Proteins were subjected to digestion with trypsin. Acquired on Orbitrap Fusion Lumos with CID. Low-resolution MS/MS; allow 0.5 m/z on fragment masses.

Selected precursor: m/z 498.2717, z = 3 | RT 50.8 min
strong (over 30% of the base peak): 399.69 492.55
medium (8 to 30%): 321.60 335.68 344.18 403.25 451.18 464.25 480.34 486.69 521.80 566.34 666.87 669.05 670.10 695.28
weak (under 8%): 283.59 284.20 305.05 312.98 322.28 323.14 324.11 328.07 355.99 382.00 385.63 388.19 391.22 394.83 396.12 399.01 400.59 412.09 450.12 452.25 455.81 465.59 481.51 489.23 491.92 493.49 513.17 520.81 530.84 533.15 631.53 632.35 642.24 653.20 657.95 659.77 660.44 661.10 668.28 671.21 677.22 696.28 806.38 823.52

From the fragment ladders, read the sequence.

Precursor (3+) at m/z 498.2717: neutral mass 1491.793 Da.

y series from the C-terminal end, starting value H2O + H+ (19.018):
y1 451.18: +432.16 = K(+304.21)
y2 566.34: +115.16 = D
y3 695.28: +128.94 = E
y4 823.52: +128.24 = Q
Beyond the last y ion, up to the whole peptide (MH+): 669.28 = a gap, not read here

Reading from the N-terminal end, the b series starts at a proton (1.007):
b2 533.15: +532.14 = possibly D + L/I, or E + V, or M + P, or N + N, after taking off the terminal +304.21 (order not shown)
b3 670.10: +136.95 = H

Putting the steps together: (532.14 Da)HQEDK[+304.2071]. This is not a full sequence.

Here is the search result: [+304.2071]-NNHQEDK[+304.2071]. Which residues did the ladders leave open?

- [+304.2071]-NN: calculated 532.293, observed 532.14
Peptide mass: 1491.793 Da (calculated).

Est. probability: 0.99
Peak annotations:
ion	m/z
y1	451.18
y2	566.34
y3	695.28
y4	823.52
y4 2+	412.09
b2	533.15
b3	670.10
b3 2+	335.68
b4 2+	399.69
b5 2+	464.25
b6 2+	521.80
y3-H2O	677.22
y4-H2O 2+	403.25
b3-NH3	653.20
parent-H2O 3+	492.55
y1 iso1	452.25
b3 iso1	671.21
y3 iso1	696.28